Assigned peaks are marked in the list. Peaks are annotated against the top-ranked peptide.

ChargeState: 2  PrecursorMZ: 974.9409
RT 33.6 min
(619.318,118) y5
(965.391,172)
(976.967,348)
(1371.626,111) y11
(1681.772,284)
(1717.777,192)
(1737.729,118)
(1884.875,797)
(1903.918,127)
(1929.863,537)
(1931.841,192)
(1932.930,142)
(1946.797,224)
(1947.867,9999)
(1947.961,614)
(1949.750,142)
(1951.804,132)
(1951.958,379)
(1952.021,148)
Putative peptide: TESM(ox)ISMEEYLSDKNR
Probability correct: 0.55
Next best: none
Precursor neutral mass: 1947.867 Da

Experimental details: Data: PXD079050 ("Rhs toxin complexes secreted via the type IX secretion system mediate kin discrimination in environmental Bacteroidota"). The sample under study is from Chryseobacterium nematophagum. Proteins were cut into peptides with trypsin. Tandem mass spectra were obtained on timsTOF HT.